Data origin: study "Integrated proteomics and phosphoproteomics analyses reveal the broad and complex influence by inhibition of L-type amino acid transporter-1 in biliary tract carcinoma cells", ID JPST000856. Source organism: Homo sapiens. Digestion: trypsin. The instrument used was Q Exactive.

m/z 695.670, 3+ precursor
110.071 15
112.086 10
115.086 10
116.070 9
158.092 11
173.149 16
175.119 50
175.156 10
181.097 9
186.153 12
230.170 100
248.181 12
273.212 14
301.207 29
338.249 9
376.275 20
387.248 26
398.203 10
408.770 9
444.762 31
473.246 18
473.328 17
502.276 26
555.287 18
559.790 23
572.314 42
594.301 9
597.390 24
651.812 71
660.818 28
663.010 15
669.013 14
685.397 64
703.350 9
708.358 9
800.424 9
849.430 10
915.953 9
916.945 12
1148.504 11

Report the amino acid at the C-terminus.
Arginine, i.e. R.

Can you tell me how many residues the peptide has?
Residue count: 14.

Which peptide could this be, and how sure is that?
1) [TMT6plex]-AK[TMT6plex]DDDDS[Phospho]DIPTAQR (confidence 0.99)

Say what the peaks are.
175.12	y(1)
572.31	y(5)
685.40	y(6)
800.42	y(7)
301.21	b(1)
387.25	b(3)^2
444.76	b(4)^2
502.28	b(5)^2
559.79	b(6)^2
158.09	y(1)-NH3
555.29	y(5)-NH3
594.30	b(7)-H3PO4^2
651.81	b(8)-H3PO4^2
708.36	b(9)-H3PO4^2
273.21	a(1)
663.01	prec-H3PO4^3
398.20	PTAQ internal
112.09	immonium R-NH3
230.17	cleaved tag

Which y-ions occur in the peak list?
y1, y5, y6 and y7.

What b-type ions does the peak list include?
b1, b3, b4, b5 and b6.

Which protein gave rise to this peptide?
C-Jun-amino-terminal kinase-interacting protein 4 (SPAG9, O60271), residues 487 to 500.

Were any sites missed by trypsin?
1 in total, after K2.